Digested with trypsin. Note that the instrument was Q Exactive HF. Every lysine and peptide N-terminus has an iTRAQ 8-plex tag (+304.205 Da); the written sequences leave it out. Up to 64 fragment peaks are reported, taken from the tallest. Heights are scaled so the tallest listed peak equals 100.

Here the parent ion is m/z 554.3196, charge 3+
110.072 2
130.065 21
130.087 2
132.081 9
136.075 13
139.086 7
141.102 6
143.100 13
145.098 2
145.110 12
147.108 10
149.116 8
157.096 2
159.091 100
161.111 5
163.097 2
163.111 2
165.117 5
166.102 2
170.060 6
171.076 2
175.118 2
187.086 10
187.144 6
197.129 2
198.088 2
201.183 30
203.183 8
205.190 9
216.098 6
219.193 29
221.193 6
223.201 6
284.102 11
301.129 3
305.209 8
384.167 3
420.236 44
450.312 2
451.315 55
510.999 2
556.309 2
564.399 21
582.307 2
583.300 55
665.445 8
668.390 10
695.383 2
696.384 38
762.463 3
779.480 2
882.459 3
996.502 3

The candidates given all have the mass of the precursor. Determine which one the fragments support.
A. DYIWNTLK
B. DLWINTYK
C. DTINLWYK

A fits best. Matches (b and y ions) = 9 for A, 2 for B and 2 for C.

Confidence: confident, 99%
What each peak is: {"imm(Y)": 136.075, "imm(W)": 159.091, "internal NT-H2O": 198.088, "internal NT": 216.098, "internal WN": 301.129, "cleaved tag": 305.209, "b1": 420.236, "y1": 451.315, "y2": 564.399, "b2": 583.300, "y3": 665.445, "a3": 668.390, "b3": 696.384, "y4-NH3": 762.463, "y4": 779.480, "b4": 882.459, "b5": 996.502}